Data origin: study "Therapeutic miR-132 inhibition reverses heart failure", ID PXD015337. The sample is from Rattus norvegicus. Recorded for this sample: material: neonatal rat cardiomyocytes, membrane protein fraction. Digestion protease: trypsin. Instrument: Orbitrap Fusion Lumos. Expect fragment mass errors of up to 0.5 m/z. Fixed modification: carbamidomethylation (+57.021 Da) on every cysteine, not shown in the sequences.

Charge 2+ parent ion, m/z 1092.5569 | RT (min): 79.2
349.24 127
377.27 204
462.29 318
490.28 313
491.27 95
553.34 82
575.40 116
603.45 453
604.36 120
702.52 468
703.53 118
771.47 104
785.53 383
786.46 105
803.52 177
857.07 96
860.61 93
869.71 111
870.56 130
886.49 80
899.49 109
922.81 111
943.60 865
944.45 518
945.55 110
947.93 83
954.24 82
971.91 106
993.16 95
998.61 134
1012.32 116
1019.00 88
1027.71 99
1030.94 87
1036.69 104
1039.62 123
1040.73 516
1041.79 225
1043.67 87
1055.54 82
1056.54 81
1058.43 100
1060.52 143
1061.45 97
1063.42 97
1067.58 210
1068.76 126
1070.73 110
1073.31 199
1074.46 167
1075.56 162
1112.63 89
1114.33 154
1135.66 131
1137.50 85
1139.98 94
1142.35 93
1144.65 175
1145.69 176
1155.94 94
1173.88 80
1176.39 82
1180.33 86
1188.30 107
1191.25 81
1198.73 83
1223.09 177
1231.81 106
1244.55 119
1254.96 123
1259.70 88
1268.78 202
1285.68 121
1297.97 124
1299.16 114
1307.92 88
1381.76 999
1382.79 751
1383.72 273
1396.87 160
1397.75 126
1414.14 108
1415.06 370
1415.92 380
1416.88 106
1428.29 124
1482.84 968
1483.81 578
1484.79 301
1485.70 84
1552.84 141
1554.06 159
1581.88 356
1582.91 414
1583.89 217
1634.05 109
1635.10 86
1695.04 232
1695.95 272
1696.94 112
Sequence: (pyro)-QGAHIIVTPEDGIYGVQFTR - 99%
Monoisotopic mass: 2183.1011 Da
Precursor mass error: -0.9 ppm
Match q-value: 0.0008
From protein: Pantetheinase (Vnn1, F7FPD6)
Location: 72-91
Protein's organism: Rattus norvegicus
Stretches of unproven order: Q1-H4, P9-D11, G12-I13, Y14-V16, Q17-R20
Labelled peaks:
- 870.56: y7
- 1040.73: y9
- 1381.76: y12
- 1482.84: y13
- 1581.88: y14
- 1695.04: y15
- 377.27: b4
- 490.28: b5
- 603.45: b6
- 702.52: b7
- 803.52: b8
- 1144.65: b11
- 1634.05: b16
- 785.53: b8-H2O
- 349.24: a4
- 575.40: a6
- 491.27: b5+i
- 604.36: b6+i
- 703.53: b7+i
- 1041.79: y9+i
- 1382.79: y12+i
- 1483.81: y13+i
- 1582.91: y14+i
- 1635.10: b16+i
- 1695.95: y15+i